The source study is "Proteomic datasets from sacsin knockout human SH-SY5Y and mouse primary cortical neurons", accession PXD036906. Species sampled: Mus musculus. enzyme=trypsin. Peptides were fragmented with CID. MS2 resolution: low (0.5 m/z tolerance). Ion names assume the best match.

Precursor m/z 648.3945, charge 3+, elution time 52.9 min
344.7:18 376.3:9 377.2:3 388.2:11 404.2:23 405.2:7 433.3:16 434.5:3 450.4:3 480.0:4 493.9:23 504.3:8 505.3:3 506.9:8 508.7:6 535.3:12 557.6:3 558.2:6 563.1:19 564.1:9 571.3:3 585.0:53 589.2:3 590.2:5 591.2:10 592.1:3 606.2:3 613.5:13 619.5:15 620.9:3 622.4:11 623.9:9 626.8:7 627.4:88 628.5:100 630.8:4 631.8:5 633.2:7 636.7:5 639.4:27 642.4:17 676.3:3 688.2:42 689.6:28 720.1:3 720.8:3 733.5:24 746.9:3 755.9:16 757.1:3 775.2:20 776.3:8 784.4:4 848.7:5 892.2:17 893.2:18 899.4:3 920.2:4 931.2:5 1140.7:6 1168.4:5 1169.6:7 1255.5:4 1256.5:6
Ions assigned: {"y1 +K[+229.1629]": 376.3, "y2 +G": 433.3, "y3 +A": 504.3, "y4 +S": 591.2, "y5 +P": 688.2, "y5(2+)": 344.7, "y6 +S": 775.2, "y6(2+)": 388.2, "b6": 899.4, "b7(2+) +L": 506.9, "b8(2+) +G": 535.3, "b9(2+) +V": 585.0, "b10 +S": 1255.5, "b10(2+)": 628.5, "b13(2+) +PSA": 755.9, "b14(2+) +G": 784.4, "b10-18(2+)": 619.5, "a3": 558.2, "p-18(3+)": 642.4, "y1 isotope": 377.2, "y3 isotope": 505.3, "y4 isotope": 592.1, "y6 isotope": 776.3}
Ranked matches:
1. [+229.1629]-REASLILGVSPSAGK[+229.1629] [99%]
Modified residues: a TMT 6/10/11-plex tag on the N-terminus and a TMT 6/10/11-plex tag on K15; Chemical formula: C80[13C]8H153N21[15N]2O25; Monoisotopic mass: 1942.1617 Da; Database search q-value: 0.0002; Protein match: DnaJ homolog subfamily C member 15 (Dnajc15, Q78YY6); Location: 93-107; Neutral mass: 1942.162 Da; Stretches of unproven order: R1-I6